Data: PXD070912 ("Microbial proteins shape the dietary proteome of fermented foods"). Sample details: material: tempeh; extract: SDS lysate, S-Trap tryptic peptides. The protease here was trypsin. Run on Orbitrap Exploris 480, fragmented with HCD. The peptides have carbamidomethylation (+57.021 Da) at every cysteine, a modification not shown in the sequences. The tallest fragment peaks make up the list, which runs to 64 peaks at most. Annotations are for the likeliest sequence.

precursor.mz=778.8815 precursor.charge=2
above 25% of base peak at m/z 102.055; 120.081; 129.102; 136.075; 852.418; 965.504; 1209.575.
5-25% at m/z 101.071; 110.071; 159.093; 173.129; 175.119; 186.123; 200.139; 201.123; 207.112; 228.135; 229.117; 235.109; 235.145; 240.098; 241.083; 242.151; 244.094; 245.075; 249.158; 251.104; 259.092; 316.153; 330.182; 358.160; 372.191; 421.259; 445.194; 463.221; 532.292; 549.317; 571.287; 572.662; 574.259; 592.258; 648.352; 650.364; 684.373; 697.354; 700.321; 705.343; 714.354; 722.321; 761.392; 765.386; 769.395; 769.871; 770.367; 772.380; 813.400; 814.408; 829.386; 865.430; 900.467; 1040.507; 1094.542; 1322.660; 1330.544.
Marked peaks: 102.055: Imm-E, 120.081: Imm-F, 173.129: internal-SL-CO, 175.119: y1, 201.123: internal-SL, 207.112: a2, 229.117: internal-LD, 235.109: b2, 245.075: internal-DE, 316.153: internal-SLD, 330.182: b3-H2O, 358.160: internal-LDE, 421.259: y3, 445.194: internal-SLDE, 463.221: b4, 532.292: y5-NH3, 549.317: y5, 574.259: b5-H2O, 592.258: b5, 650.364: y6, 705.343: b6, 765.386: y7, 769.871: precursor-H2O^2, 770.367: precursor-NH3^2, 852.418: y8, 965.504: y9, 1094.542: y10, 1209.575: y11, 1322.660: y12
Shortlist:
- FSLDEISDTGAFVR | 99%
PTMs: none
Elemental formula: C69H105N17O24
Calculated mass: 1555.7518 Da
Error: -2.2 ppm
Backbone bonds with an ion: 10 of 13
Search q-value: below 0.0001
Neutral mass: 1555.748 Da
Order not fixed by the main ion series: F1-S2, G10-A11, F12-V13